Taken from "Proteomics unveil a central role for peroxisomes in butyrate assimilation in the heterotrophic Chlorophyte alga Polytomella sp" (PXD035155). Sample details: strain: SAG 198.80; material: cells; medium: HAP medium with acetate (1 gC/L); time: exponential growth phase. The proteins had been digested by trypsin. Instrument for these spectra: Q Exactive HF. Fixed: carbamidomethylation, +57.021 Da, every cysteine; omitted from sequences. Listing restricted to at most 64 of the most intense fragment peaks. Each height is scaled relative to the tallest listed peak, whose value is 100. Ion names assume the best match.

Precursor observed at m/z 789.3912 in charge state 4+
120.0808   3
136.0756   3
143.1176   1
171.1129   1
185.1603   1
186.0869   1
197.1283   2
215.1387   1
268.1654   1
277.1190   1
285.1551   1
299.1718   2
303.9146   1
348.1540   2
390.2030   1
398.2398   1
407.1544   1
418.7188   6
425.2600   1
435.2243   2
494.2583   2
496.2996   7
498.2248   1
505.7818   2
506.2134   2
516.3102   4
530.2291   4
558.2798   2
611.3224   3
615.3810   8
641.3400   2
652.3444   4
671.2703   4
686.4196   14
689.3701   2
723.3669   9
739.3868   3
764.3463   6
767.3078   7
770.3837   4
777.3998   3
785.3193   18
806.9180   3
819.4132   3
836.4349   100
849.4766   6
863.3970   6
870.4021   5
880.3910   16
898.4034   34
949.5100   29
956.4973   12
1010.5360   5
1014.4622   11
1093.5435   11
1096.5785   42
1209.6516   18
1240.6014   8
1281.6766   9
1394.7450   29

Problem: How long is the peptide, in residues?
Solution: 27 amino acid residues.

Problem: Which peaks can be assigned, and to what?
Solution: 425.26 -> y3+, 496.30 -> y4+, 611.32 -> y5+, 739.39 -> y6+, 836.43 -> y7+, 418.72 -> y7++, 949.51 -> y8+, 1096.58 -> y9+, 1209.65 -> y10+, 1394.75 -> y12+, 671.27 -> b5+, 785.32 -> b6+, 898.40 -> b7+, 498.22 -> b8++, 819.41 -> y7-NH3+, 689.37 -> y12-NH3++, 767.31 -> b6-H2O+, 880.39 -> b7-H2O+, 870.40 -> a7+, 143.12 -> int LG-CO, 171.11 -> int LG, 186.09 -> int GQ, 285.16 -> int VGQ, 299.17 -> int GQL, 398.24 -> int VGQL, 407.15 -> int GDYA, 120.08 -> immonium F, 136.08 -> immonium Y

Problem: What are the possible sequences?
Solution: EEQHFNLPM[Oxidation]LGDYAVGQLFLPQDAHLR
Est. probability: 99%

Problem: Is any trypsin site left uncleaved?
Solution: No, none.

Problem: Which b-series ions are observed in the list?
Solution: b5, b6, b7 and b8.

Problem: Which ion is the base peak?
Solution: The annotation at m/z 836.4349 is y7+, which stands for the last 7 residues (PQDAHLR), charge 1+.

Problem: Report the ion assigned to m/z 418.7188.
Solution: The peak at m/z 418.7188 belongs to y7++, i.e. the last 7 residues (PQDAHLR), charge 2+.